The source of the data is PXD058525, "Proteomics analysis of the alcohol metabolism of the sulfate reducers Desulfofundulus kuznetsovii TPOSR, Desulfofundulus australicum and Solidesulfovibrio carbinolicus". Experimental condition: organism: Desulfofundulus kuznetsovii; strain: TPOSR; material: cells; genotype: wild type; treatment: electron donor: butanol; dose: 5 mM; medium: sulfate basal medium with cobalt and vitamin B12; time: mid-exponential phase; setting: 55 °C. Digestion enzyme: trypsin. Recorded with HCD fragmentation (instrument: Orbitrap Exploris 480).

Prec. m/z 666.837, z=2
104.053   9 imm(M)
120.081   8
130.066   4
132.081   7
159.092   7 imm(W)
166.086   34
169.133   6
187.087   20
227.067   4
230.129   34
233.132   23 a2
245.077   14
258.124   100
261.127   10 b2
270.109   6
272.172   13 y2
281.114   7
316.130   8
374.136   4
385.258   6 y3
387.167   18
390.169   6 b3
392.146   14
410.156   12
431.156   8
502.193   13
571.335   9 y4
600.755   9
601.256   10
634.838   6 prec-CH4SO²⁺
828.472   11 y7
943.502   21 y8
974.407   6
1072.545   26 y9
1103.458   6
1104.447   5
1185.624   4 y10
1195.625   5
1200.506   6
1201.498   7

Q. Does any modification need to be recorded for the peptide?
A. Yes, it carries oxidation on M1.

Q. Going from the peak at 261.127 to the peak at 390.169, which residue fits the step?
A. Subtraction gives 129.042, which matches the residue mass of glutamate (E) (129.043).

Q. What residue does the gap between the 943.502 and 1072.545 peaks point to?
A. Peak-to-peak difference 129.043; matches glutamate (E), residue mass 129.043.

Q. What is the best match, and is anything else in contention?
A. M(ox)LEDGSIWLPR
Match confidence: 99%